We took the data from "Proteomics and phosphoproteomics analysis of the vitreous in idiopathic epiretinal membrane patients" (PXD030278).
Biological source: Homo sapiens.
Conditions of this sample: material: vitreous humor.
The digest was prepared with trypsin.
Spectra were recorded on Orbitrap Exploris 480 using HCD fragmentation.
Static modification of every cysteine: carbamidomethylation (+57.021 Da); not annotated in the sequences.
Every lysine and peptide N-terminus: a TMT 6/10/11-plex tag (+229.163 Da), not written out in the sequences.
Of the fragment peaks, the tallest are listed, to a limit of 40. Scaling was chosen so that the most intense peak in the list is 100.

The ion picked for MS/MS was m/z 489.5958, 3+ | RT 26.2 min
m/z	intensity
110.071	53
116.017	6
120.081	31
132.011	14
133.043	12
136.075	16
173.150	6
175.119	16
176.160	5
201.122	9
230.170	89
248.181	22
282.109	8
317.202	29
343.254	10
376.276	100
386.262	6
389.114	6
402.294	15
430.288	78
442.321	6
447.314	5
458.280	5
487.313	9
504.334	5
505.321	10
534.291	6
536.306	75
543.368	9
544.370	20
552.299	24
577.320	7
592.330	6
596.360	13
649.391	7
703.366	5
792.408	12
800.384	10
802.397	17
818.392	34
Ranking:
- SLP(+15.99)CDICK (fairly high)
Modifications: oxidation on P3; Elemental formula: C56[13C]8H109N13[15N]2O19S2; Theoretical neutral mass: 1465.7675 Da; Precursor mass error: -1.3 ppm; Cleavages seen: 6 of 7; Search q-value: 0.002; Neutral mass: 1465.766 Da
Fragment annotation: 376.28 [y1]; 230.17 [tag ion]; 430.29 [b2]; 536.31 [y2]; 818.39 [b5]; 317.20 [b1]; 402.29 [a2]; 133.04 [immonium C(cam)]; 800.38 [b5-H2O]; 649.39 [y3]; 389.11 [int P(+15.99)CD]; 703.37 [b4]